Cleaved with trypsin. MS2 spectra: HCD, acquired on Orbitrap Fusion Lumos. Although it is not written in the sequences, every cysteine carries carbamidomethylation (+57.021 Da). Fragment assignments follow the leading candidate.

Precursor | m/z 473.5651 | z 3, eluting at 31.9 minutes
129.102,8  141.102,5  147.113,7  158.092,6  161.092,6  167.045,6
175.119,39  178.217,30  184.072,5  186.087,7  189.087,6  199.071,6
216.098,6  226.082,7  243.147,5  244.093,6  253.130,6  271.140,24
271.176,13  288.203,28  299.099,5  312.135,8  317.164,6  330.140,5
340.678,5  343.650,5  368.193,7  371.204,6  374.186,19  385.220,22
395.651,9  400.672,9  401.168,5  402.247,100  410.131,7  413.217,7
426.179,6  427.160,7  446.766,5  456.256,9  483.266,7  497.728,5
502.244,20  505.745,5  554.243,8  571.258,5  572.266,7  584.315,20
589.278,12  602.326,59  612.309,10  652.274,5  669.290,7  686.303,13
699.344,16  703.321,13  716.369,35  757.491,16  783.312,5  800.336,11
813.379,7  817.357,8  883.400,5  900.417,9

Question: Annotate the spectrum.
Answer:
y1: 175.119
y2: 288.203
y3: 402.247
y5: 602.326
y6: 716.369
b2: 374.186
b3: 502.244
b4: 589.278
b5: 703.321
b6: 817.357
y1-NH3: 158.092
y2-NH3: 271.176
y3-NH3: 385.220
y4-NH3: 456.256
y5-H2O: 584.315
y6-NH3: 699.344
y7-NH3: 813.379
y8-NH3: 900.417
b5-NH3²⁺: 343.650
b6-NH3: 800.336
b6-NH3²⁺: 400.672
internal AN: 186.087
internal QS: 216.098
internal NE-H2O: 226.082
internal NE: 244.093
internal QSN: 330.140
internal K[+114.0429]Q: 371.204

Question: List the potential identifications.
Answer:
- MK[+114.0429]QSNNEANLR [98%]

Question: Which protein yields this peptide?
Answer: Programmed cell death 6-interacting protein (PDCD6IP, Q8WUM4), residues 639 to 649.

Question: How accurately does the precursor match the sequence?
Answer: The calculated value is m/z 473.5650, and the resulting error is +0.2 ppm.

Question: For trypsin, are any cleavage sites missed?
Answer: It has none.